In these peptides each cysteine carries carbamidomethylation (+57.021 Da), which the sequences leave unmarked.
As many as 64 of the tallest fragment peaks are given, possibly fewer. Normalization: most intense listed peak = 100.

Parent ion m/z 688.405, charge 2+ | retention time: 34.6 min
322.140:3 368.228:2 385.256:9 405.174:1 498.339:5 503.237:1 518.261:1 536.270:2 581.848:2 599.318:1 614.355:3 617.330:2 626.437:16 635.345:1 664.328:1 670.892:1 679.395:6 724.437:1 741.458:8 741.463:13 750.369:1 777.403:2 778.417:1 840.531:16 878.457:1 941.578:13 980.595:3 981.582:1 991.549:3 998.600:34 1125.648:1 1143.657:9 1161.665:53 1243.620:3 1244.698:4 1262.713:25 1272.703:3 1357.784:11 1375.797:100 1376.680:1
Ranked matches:
1) LTYGTVDKLPIR (prob. 99%)
PTMs: none; Theoretical neutral mass: 1374.7871 Da; Intensity explained: 89%; Protein: Dipeptidyl-peptidase (D1632_02590, A0A3M7LFP6); Residues: 561-572; Species: Chryseobacterium nematophagum; Neutral mass: 1374.795 Da
Annotated peaks:
322.140 int(TYG)
368.228 y3-NH3
385.256 y3
498.339 y4
518.261 b5-H2O
536.270 b5
617.330 b6-H2O
626.437 y5
635.345 b6
679.395 parent-H2O^2
724.437 y6-NH3
741.463 y6
750.369 b7
840.531 y7
878.457 b8
941.578 y8
980.595 y9-H2O
981.582 y9-NH3
991.549 b9
998.600 y9
1143.657 y10-H2O
1161.665 y10
1244.698 y11-H2O
1262.713 y11
1375.797 parent

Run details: The origin of the sample is Chryseobacterium nematophagum. Recorded for this sample: material: culture supernatant (secreted proteins); time: overnight culture; extract: TCA precipitation. The protease used was trypsin. MS used: timsTOF HT.